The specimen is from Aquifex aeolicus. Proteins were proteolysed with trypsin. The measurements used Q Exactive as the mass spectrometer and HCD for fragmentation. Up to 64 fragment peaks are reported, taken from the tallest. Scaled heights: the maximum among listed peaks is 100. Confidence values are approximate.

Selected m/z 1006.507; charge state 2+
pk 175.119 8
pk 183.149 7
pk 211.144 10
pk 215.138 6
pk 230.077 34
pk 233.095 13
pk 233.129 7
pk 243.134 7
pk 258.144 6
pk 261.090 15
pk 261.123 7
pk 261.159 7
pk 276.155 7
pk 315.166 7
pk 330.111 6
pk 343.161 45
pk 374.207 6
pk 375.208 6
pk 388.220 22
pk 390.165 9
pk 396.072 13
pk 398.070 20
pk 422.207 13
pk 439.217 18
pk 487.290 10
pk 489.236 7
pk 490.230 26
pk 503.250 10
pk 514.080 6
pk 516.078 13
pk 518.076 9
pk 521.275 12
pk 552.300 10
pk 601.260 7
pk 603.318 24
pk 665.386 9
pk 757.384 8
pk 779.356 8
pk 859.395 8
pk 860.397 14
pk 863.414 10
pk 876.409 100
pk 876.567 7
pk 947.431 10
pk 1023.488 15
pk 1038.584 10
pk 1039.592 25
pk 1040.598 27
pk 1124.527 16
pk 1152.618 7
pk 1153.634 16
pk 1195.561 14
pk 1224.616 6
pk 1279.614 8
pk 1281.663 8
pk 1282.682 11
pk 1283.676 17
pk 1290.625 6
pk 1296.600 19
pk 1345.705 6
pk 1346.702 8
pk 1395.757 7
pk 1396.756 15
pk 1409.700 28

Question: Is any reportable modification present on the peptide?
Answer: No, nothing to report.

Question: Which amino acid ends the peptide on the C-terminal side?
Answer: Lysine, i.e. K.

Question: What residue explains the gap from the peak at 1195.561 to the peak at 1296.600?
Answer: The step is 101.039; threonine (T) has residue mass 101.048 and matches it.

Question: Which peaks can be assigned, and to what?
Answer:
276.155,y2
439.217,y3
779.356,y6
876.409,y7
1023.488,y8
1124.527,y9
1195.561,y10
1296.600,y11
1409.700,y12
230.077,b2
343.161,b3
490.230,b4
603.318,b5
258.144,y2-H2O
315.166,a3
215.138,IT internal
261.159,IF internal
601.260,PPENY internal

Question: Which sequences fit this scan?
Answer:
1) DNIFIITATFPPENYEK [0.99]

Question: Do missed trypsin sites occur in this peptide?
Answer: None were missed.